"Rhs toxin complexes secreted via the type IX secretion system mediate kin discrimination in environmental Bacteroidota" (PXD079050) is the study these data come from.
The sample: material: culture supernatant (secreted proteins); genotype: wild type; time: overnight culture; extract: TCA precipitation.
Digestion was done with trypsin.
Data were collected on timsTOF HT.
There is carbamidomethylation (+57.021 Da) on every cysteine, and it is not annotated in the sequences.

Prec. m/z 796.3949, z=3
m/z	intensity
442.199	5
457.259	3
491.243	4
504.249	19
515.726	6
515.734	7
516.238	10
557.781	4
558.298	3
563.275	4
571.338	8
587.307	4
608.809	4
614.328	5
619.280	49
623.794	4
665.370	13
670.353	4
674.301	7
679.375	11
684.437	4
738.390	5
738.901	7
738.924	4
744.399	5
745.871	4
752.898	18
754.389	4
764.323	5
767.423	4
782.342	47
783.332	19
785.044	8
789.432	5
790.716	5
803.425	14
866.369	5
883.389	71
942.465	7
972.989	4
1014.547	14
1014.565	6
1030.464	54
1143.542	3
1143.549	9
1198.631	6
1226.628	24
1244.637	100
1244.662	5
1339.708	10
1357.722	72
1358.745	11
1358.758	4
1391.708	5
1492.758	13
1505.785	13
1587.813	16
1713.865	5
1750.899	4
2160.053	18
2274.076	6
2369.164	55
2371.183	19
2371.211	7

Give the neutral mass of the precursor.
Neutral mass = 3 × (m/z − 1.00728) = 2386.163 Da.

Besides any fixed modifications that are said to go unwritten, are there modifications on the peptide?
No, there is none to report.

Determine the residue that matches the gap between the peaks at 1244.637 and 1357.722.
The step is 113.085; leucine or isoleucine (L/I) has residue mass 113.084 and matches it.

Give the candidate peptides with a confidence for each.
LNTDTEKVITEIFTYDSQNR (high)

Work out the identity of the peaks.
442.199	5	y7^2+
457.259	3	n/a
491.243	4	n/a
504.249	19	y4
515.726	6	n/a
515.734	7	y8^2+
516.238	10	n/a
557.781	4	n/a
558.298	3	b10^2+
563.275	4	y9-H2O^2+
571.338	8	n/a
587.307	4	n/a
608.809	4	n/a
614.328	5	n/a
619.280	49	y5
623.794	4	n/a
665.370	13	n/a
670.353	4	b12-H2O^2+
674.301	7	b6
679.375	11	n/a
684.437	4	n/a
738.390	5	n/a
738.901	7	n/a
738.924	4	n/a
744.399	5	n/a
745.871	4	n/a
752.898	18	b13^2+
754.389	4	n/a
764.323	5	y6-H2O
767.423	4	n/a
782.342	47	y6
783.332	19	n/a
785.044	8	n/a
789.432	5	n/a
790.716	5	prec-NH3^3+
803.425	14	b14^2+
866.369	5	y7-NH3
883.389	71	y7
942.465	7	b16^2+
972.989	4	n/a
1014.547	14	b9
1014.565	6	n/a
1030.464	54	y8
1143.542	3	y9
1143.549	9	n/a
1198.631	6	n/a
1226.628	24	b11-H2O
1244.637	100	b11
1244.662	5	n/a
1339.708	10	b12-H2O
1357.722	72	b12
1358.745	11	n/a
1358.758	4	n/a
1391.708	5	n/a
1492.758	13	n/a
1505.785	13	n/a
1587.813	16	b14-H2O
1713.865	5	y14
1750.899	4	b15-H2O
2160.053	18	y18
2274.076	6	y19
2369.164	55	n/a
2371.183	19	n/a
2371.211	7	n/a

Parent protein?
RHS repeat-associated core domain-containing protein (D1632_16575, A0A3M7L763), residues 476 to 495 (shared; other genes: 1).

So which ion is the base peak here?
It is b11 at m/z 1244.637: the first 11 residues (LNTDTEKVITE), charge 1+.